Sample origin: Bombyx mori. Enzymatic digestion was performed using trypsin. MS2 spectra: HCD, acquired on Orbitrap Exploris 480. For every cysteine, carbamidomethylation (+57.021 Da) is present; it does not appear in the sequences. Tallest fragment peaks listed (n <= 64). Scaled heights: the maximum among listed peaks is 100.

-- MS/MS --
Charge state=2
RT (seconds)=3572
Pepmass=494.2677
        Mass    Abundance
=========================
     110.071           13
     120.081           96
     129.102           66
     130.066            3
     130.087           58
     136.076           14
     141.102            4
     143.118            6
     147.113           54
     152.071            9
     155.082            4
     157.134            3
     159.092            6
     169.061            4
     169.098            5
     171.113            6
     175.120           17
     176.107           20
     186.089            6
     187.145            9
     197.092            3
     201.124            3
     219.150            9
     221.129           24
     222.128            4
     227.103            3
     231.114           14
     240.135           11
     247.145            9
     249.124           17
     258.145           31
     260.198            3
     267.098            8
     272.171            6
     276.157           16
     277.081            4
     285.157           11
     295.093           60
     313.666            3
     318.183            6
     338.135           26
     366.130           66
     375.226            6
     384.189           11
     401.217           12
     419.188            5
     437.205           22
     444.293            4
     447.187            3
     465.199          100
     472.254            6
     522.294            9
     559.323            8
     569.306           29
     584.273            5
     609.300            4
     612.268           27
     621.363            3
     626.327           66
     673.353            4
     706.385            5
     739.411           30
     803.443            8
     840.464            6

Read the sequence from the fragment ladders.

The 2+ precursor ion, m/z 494.2677, has neutral mass 986.521 Da.

y series (read from the C-terminus; start 19.018, water plus a proton):
y1 175.120: +156.102 = R
y3 401.217: +226.097 = a mass that would fit E + P
y4 472.254: +71.037 = A
y5 569.306: +97.052 = P
y6 626.327: +57.021 = G
y7 739.411: +113.084 = L/I
y8 840.464: +101.053 = T
Last y ion to whole peptide (MH+): 147.06 = F

The steps fix FTLGPA[gap 226.097]R, where a mass stands for residues that they leave open. L = Leu or Ile.

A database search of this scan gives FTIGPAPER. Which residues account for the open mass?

Gap 226.097 -> PE (226.095)
The whole peptide comes to 986.519 Da, against 986.521 measured.

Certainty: 99%
Labelled peaks:
  120.081 immonium F
  626.327 y6
  739.411 y7
  569.306 y5
  221.129 a2
  175.120 y1
  249.124 b2
  231.114 b2-H2O
  401.217 y3
  384.189 y3-NH3
  285.157 y5++
  840.464 y8
  472.254 y4
  609.300 y6-NH3
  313.666 y6++